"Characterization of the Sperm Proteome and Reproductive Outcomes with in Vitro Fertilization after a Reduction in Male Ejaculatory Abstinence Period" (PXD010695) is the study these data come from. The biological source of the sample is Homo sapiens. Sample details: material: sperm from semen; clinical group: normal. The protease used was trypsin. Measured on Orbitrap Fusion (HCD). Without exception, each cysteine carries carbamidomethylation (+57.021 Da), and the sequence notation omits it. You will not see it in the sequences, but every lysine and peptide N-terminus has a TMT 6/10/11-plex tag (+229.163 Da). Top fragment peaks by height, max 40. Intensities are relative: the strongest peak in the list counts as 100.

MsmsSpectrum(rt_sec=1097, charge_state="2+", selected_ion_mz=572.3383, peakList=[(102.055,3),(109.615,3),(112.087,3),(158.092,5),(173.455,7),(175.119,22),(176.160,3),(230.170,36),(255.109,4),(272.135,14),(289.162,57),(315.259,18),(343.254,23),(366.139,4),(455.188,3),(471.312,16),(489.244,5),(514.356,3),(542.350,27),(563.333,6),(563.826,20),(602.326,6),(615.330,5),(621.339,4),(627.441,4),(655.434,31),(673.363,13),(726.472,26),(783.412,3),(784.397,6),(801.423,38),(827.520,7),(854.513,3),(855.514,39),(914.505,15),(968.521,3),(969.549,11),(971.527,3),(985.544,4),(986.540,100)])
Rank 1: IQAIAENR
ID confidence: 99%
Other contenders: -
Mods: only the fixed ones
Formula: C46[13C]4H87N14[15N]O15
Calculated mass: 1142.6611 Da
Intensity explained: 73%
Protein: Lactotransferrin (LTF, P02788)
Location: 65-72
Measured neutral mass: 1142.662 Da
Peptide ends: one end was not made by the enzyme
Order taken from the database: none
Matched peaks: 102.055 -> imm E; 112.087 -> imm R-NH3; 158.092 -> y1-NH3; 175.119 -> y1; 230.170 -> intact tag; 272.135 -> y2-NH3; 289.162 -> y2; 315.259 -> a1; 343.254 -> b1; 471.312 -> b2; 489.244 -> y4; 514.356 -> a3; 542.350 -> b3; 563.333 -> precursor-H2O 2+; 563.826 -> precursor-NH3 2+; 602.326 -> y5; 627.441 -> a4; 655.434 -> b4; 673.363 -> y6; 726.472 -> b5; 783.412 -> y7-H2O; 784.397 -> y7-NH3; 801.423 -> y7; 827.520 -> a6; 855.514 -> b6; 969.549 -> b7